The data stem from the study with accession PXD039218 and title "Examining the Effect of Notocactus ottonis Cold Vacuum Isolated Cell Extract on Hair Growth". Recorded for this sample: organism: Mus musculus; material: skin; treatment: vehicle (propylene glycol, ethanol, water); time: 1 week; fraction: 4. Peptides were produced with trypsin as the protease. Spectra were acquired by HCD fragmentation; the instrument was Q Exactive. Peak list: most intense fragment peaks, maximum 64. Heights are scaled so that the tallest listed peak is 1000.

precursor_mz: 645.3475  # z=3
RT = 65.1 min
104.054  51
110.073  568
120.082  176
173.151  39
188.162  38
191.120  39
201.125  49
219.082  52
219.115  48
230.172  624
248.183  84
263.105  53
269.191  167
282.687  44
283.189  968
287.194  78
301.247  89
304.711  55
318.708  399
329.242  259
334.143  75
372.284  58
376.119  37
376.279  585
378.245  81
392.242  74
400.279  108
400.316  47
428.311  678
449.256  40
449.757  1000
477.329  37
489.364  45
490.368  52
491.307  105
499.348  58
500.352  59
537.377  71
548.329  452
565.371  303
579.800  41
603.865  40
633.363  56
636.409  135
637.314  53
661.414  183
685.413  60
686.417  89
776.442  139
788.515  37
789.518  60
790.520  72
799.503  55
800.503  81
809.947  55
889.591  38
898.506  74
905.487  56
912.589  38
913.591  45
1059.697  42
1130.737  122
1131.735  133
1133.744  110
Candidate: (tmt)-VVHAFDMEDLGDK(tmt) (0.99)
Modifications: a TMT 6/10/11-plex tag on the N-terminus and a TMT 6/10/11-plex tag on K13
Formula: C80[13C]8H138N18[15N]2O26S
Theoretical neutral mass: 1933.0021 Da
Mass error: +9.6 ppm
Matched intensity: 76%
Backbone bonds with an ion: 12 of 12
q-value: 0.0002
Protein match: CDGSH iron-sulfur domain-containing protein 1 (Cisd1, Q91WS0)
Protein positions: 56-68
Precursor neutral mass: 1933.021 Da
Order taken from the database: none
Explained peaks: immonium M = 104.054; immonium H = 110.073; immonium F = 120.082; internal AF-CO = 191.120; internal AF = 219.115; whole tag = 230.172; internal FD = 263.105; b3²⁺ = 283.189; a1 = 301.247; b4²⁺ = 318.708; b1 = 329.242; internal AFD = 334.143; internal DME = 376.119; y1 = 376.279; b5²⁺ = 392.242; a2 = 400.316; b2 = 428.311; b6²⁺ = 449.757; y2 = 491.307; a3 = 537.377; y3 = 548.329; b3 = 565.371; b8²⁺ = 579.800; b4 = 636.409; b9²⁺ = 637.314; y4 = 661.414; y5 = 776.442; b6 = 898.506; y6 = 905.487